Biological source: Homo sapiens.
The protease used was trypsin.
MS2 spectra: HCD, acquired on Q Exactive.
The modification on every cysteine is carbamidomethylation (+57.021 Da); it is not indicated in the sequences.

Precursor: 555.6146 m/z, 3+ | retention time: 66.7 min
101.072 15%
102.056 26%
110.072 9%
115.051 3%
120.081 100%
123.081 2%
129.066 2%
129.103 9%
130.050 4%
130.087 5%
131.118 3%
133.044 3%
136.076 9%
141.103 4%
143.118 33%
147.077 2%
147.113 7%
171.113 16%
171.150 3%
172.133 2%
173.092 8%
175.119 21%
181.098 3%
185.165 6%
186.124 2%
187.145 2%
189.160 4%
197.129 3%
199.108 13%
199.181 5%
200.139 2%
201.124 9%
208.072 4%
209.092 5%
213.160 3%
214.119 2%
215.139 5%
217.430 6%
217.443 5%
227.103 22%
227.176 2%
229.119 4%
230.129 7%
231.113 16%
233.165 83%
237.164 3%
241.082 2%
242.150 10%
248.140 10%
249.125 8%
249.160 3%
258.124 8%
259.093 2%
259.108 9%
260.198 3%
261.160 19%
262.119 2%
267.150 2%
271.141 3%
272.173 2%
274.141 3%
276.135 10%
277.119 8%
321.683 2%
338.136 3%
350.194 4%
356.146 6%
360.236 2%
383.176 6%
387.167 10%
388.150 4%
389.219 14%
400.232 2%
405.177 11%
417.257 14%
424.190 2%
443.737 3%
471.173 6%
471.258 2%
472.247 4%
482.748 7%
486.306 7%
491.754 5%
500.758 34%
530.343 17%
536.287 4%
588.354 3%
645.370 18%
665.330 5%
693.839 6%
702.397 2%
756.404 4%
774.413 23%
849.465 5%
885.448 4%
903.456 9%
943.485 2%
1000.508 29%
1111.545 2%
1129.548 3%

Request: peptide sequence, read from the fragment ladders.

Precursor m/z = 555.6146, charge = 3+, neutral mass = 1663.822 Da.

y-ion series, C-terminus onward, starting at 19.018 (water plus a proton):
y1 175.119: +156.101 = R
y? 417.257: +242.138 = possibly E + L/I, or K + N
y? 530.343: +113.086 = L/I
y? 645.370: +115.027 = D
y? 774.413: +129.043 = E
y? 903.456: +129.043 = E
y? 1000.508: +97.052 = P
y? 1129.548: +129.040 = E
What is left from the last y ion to MH+: 535.28 = a stretch that the mass alone does not identify

b series, N-terminal end first, starting from the mass of a proton (1.007):
b2 261.160: +260.153 = possibly F + L/I
b3 389.219: +128.059 = Q
b4 536.287: +147.068 = F
b5 665.330: +129.043 = E

What the steps support is [260.153 Da]QFEPEEDL[242.138 Da]R; they leave the rest open. Read L as L or I.

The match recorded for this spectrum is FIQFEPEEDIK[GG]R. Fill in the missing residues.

Gap 260.153 -> FI (260.152)
Gap 242.138 -> K[GG] (242.138)
Its calculated mass is 1663.821 Da, and the precursor gives 1663.822.

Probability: 99%
Assignments: 101.072: imm(Q), 102.056: imm(E), 120.081: imm(F), 175.119: y_1+, 199.108: int. EP-CO, 201.124: int. DI-CO, 209.092: int. EP-H2O, 227.103: int. EP, 229.119: int. DI, 233.165: a_2+, 241.082: int. EE-H2O, 242.150: int. IQ, 248.140: int. QF-CO, 249.125: int. FE-CO, 259.093: int. EE, 259.108: int. FE-H2O, 261.160: b_2+, 276.135: int. QF, 277.119: int. FE, 338.136: int. EPE-H2O, 356.146: int. EPE, 387.167: int. QFE-H2O, 389.219: b_3+, 400.232: y_2-NH3+, 405.177: int. QFE, 417.257: y_2+, 471.173: int. PEED, 471.258: int. DIK[GG], 491.754: y_7-H2O++, 500.758: y_7++, 530.343: y_3+, 536.287: b_4+, 645.370: y_4+, 665.330: b_5+, 693.839: y_10-H2O++, 756.404: y_5-H2O+, 774.413: y_5+, 885.448: y_6-H2O+, 903.456: y_6+, 1000.508: y_7+, 1111.545: y_8-H2O+, 1129.548: y_8+